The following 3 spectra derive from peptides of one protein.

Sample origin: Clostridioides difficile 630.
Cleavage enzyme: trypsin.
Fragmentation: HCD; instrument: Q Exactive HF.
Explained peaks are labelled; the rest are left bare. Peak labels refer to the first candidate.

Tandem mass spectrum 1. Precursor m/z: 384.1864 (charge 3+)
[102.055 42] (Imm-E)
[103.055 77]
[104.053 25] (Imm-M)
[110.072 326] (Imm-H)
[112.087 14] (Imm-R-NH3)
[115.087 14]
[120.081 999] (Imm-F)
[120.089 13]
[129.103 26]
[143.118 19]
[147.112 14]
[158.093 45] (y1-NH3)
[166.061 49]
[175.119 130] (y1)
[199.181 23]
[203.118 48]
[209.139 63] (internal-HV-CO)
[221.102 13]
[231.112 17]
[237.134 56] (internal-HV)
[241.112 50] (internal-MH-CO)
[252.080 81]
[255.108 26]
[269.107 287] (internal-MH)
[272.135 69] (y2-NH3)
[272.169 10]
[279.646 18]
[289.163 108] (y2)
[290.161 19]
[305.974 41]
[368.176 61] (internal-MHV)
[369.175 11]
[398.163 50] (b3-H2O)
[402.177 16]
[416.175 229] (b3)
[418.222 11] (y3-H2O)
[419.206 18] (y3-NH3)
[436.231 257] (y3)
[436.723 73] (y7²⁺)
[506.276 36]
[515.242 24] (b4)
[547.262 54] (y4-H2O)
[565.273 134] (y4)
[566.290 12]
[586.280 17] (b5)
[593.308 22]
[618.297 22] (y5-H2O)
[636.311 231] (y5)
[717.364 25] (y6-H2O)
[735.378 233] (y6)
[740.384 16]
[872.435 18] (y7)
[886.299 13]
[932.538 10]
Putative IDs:
1) FMHVAEFNR, 0.99

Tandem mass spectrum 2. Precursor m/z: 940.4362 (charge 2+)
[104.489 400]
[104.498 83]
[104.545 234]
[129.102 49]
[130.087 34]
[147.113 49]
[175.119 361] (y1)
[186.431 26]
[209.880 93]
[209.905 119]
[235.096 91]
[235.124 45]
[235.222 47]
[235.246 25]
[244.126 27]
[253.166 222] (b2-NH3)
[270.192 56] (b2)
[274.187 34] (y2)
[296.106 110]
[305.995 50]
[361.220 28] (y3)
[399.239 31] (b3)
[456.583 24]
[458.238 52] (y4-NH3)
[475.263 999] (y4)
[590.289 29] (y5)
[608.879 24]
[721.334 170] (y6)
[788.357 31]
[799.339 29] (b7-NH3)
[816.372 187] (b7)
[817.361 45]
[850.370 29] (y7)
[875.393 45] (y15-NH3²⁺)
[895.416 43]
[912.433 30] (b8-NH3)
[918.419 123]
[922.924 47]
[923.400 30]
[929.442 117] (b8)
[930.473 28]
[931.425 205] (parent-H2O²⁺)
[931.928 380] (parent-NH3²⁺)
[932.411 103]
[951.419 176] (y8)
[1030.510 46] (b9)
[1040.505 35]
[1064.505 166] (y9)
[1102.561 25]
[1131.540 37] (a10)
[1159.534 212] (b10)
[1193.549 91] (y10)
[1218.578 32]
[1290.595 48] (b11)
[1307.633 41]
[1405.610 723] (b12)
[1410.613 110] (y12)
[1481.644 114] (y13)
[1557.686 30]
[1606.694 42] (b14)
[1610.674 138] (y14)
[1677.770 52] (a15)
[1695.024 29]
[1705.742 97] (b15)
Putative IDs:
1) LREAGC(+57.02)EITEMDNSVR, 0.99

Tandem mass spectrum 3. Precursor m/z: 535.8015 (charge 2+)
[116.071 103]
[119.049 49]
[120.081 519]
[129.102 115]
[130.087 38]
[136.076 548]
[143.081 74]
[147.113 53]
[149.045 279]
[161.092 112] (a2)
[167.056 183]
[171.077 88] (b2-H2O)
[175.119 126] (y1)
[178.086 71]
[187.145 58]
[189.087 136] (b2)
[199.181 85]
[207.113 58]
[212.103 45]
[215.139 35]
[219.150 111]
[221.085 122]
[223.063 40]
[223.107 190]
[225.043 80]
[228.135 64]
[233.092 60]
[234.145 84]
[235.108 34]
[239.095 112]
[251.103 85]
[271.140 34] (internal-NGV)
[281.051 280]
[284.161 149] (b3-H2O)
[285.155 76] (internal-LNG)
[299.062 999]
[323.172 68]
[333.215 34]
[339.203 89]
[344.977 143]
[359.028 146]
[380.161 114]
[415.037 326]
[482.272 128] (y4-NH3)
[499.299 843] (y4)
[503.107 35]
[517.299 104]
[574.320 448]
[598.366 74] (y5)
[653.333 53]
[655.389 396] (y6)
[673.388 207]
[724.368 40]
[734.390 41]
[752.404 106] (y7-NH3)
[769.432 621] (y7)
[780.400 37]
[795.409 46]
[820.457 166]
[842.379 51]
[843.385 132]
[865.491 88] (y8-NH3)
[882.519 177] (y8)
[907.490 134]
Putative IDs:
1) STLNGVPNLR, 0.99

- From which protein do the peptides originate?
  UDP-N-acetylglucosamine 1-carboxyvinyltransferase (murA, Q18CL1).

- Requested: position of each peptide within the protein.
  STLNGVPNLR (45-54), LREAGCEITEMDNSVR (272-287), FMHVAEFNR (337-345).

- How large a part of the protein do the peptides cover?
  35 of 423 residues, which is 8%.